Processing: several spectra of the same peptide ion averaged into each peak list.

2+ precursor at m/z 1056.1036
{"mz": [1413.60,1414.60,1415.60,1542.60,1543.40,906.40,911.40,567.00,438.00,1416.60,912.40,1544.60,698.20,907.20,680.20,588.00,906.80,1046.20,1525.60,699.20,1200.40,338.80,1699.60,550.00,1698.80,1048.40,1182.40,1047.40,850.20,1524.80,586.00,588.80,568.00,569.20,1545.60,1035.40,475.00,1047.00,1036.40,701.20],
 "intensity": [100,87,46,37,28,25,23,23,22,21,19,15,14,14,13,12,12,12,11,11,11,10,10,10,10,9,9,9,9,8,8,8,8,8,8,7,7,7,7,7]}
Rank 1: ISVIGVEPEEFPLLLQSLK (prob. 90%)
PTMs: none
Molecular formula: C99H163N21O29
Monoisotopic mass: 2110.1926 Da
Share of listed intensity explained: 57%
Bond coverage: 8 of 18
Residues the ladder does not order: I1-V3, G5-V6, P8-F11, P12-L13, Q16-K19
Peak assignments:
475.00: y4
588.00: y5
701.20: y6
911.40: y8
1413.60: y12
1542.60: y13
1698.80: y15
850.20: y15²⁺
906.80: y16²⁺
569.20: b6
698.20: b7
1200.40: b11
1525.60: y13-NH3
680.20: b7-H2O
1035.40: b10-H2O
1182.40: b11-H2O
1414.60: y12 isotope
1543.40: y13 isotope

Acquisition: The origin of the sample is Danio rerio. Precursor fragmentation: CID. Fragment tolerance: 0.5 m/z.